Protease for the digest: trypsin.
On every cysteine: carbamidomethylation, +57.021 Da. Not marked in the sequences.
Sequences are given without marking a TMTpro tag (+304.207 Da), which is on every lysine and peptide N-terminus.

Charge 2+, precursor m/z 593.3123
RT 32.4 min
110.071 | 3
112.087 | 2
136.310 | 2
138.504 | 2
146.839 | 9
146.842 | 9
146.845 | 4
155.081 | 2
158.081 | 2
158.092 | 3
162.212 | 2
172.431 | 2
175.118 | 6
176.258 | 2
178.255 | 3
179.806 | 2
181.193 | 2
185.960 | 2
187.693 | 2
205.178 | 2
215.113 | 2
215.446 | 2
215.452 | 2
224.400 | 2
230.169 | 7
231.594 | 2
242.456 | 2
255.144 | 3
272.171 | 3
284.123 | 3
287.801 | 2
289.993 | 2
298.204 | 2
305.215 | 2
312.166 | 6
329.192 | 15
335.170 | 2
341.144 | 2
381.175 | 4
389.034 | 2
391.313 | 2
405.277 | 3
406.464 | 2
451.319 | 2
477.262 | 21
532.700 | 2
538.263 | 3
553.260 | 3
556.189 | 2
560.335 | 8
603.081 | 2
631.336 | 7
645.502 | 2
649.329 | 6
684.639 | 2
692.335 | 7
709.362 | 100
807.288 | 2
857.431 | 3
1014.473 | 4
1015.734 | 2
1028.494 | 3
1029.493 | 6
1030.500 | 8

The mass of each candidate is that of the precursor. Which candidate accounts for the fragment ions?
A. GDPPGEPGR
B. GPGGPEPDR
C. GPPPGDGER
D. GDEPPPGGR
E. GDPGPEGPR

The answer is E. Matches (b and y ions) = 5 for A, 1 for B, 1 for C, 3 for D and 7 for E.

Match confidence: 0.99
Peak assignments: 175.12 y1 +R; 272.17 y2 +P; 329.19 y3 +G; 709.36 y7; 477.26 b2 +GD; 631.34 b4 +PG; 857.43 b6 +PE; 158.09 y1-NH3; 255.14 y2-NH3; 312.17 y3-NH3; 538.26 y5-NH3; 692.34 y7-NH3; 155.08 int. PG; 284.12 int. GPE; 341.14 int. GPEG; 381.18 int. PGPE; 112.09 R-NH3 immonium; 305.22 intact tag